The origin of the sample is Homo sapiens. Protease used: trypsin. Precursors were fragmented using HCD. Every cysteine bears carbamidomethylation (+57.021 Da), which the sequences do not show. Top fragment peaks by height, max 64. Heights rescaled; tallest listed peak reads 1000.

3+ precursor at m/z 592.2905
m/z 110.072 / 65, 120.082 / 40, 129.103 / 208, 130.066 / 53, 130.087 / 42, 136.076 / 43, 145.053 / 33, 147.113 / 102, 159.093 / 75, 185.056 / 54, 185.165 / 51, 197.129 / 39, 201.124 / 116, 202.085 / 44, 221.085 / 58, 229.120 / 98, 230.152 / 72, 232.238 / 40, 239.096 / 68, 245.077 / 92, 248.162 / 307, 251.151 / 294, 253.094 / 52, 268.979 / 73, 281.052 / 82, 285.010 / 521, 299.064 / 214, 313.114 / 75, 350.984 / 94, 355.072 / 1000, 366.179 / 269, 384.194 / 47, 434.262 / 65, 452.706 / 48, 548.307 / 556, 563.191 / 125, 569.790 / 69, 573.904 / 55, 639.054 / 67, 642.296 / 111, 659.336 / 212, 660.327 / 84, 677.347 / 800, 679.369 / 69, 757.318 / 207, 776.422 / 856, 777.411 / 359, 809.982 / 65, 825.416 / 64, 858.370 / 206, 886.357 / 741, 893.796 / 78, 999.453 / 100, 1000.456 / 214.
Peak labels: {"y1": 147.113, "y2": 248.162, "y4": 434.262, "y5": 548.307, "y6": 677.347, "y7": 776.422, "b2": 251.151, "b3": 366.179, "b5": 642.296, "b6": 757.318, "b7": 886.357, "b8": 999.453, "y1-H2O": 129.103, "y1-NH3": 130.087, "y2-H2O": 230.152, "y6-H2O": 659.336, "y6-NH3": 660.327, "a7": 858.370, "internal-VT": 201.124, "internal-NS": 202.085, "internal-VE": 229.120, "internal-Q[Deamidated]D": 245.077, "internal-HD": 253.094, "Imm-H": 110.072, "Imm-F": 120.082}
Top candidate: LHDFQ[Deamidated]DEIVENSVTK
Est. probability: 99%
Alternatives: none
Modified residues: deamidation on Q5
Chemical formula: C77H119N19O29
Monoisotopic mass: 1773.8421 Da
Precursor mass error: +4.3 ppm
Source protein: E3 ubiquitin-protein ligase BRE1A (RNF20, Q5VTR2)
Precursor neutral mass: 1773.850 Da
Residues whose order the peaks leave open: L1-H2, F4-Q5, S12-V13